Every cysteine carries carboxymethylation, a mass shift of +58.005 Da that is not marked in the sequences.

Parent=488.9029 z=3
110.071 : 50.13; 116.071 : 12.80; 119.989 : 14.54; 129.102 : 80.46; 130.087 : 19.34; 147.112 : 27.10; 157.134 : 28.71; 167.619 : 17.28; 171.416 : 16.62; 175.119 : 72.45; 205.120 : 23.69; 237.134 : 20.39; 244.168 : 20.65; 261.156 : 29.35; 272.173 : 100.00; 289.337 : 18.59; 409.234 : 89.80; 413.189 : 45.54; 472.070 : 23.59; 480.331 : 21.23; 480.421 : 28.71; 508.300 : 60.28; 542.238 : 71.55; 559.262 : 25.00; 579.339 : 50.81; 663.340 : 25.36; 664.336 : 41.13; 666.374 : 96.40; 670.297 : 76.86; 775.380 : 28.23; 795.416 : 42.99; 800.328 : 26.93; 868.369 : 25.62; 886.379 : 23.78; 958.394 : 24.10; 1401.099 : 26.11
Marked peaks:
mz,ion
175.119,y1
272.173,y2
409.234,y3
205.120,y3++
508.300,y4
579.339,y5
666.374,y6
795.416,y7
413.189,b3
542.238,b4
670.297,b5
886.379,b7
868.369,b7-H2O
237.134,VH internal
110.071,Imm-H
Proposed sequence: [Formyl]-NRNEQESAVHPR (strong)
PTMs: formylation on the N-terminus
Theoretical neutral mass: 1463.6866 Da
Error: +0.2 ppm
Intensity explained: 60%
Bonds covered: 9 of 11
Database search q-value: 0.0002
Protein match: Drebrin-like protein (DBNL, Q9UJU6)
Taxon: Homo sapiens
Observed mass: 1463.687 Da
Residues the ladder does not order: N1-N3

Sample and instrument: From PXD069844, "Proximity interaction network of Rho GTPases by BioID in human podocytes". The sample under study is from Homo sapiens. BioID proximity labelling in immortalized human podocytes with BirA-tagged RhoA, Rac1 and Cdc42 baits. Baits cover wild-type, nucleotide-free and constitutively active forms to map interactors of each nucleotide state. Sample details: material: immortalized podocytes, streptavidin pulldown; treatment: BioID bait Cdc42; genotype: wild type. Proteolysis was carried out with trypsin. The instrument was Orbitrap Fusion.